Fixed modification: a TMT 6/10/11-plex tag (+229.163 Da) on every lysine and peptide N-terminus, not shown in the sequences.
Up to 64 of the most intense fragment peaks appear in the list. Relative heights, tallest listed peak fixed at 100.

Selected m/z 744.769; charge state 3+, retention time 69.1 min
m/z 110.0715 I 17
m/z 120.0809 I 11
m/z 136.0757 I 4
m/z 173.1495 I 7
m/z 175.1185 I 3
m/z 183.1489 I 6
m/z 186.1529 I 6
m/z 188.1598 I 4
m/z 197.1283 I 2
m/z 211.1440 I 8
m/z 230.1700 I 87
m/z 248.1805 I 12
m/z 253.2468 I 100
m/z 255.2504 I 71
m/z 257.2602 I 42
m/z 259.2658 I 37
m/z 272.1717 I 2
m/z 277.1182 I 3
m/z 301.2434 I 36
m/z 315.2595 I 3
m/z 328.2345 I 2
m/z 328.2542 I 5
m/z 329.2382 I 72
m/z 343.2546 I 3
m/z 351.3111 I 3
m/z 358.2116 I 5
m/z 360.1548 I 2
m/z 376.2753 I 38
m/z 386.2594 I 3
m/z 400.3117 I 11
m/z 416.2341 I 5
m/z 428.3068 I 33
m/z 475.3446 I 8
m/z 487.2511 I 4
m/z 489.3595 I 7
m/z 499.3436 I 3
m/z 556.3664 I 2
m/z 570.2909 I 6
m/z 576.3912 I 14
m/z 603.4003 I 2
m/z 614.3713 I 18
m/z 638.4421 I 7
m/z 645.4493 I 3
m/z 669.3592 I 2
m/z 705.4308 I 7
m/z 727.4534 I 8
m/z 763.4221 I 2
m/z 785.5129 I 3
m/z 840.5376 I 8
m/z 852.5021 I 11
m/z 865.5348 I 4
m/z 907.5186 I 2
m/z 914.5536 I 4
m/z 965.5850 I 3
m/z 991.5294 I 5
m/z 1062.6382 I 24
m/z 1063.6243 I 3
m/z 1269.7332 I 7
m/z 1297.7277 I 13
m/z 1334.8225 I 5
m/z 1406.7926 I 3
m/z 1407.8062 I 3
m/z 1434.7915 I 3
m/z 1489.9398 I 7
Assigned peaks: y1+ +K (376.2753) | y2+ +I (489.3595) | y4+ +GV (645.4493) | y6+ +GY (865.5348) | b1+ +L (343.2546) | b3+ +GV (499.3436) | b4+ +D (614.3713) | b5+ +I (727.4534) | b6+ +L (840.5376) | a1+ (315.2595) | Imm-H (110.0715) | Imm-Y (136.0757) | intact tag (230.1700)
Candidate sequences:
1. LGVDILVM(ox)GSHGYGVIK (good)
Mods: oxidation on M8
Molecular formula: C96[13C]8H172N22[15N]2O27S
Calculated monoisotopic mass: 2231.2754 Da
Intensity explained: 24%
Bond coverage: 9 of 16
Species: Pisum sativum
Measured neutral mass: 2231.285 Da
Stretches of unproven order: G2-V3, V7-H11, G12-Y13, G14-V15
Probably co-isolated: VVPLFETVK [z=2] - b2+ (428.3068) | y2+ (475.3446) | y3+ (576.3912) | b4+ (638.4421) | y4+ (705.4308) | b5+ (785.5129) | y5+ (852.5021) | b6+ (914.5536) | y6+ (965.5850) | y7+ (1062.6382)

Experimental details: The origin of the sample is Lathyrus oleraceus subsp. oleraceus. Recorded for this sample: material: seed protein isolate. Cleaved with trypsin. Analysis was carried out on Q Exactive.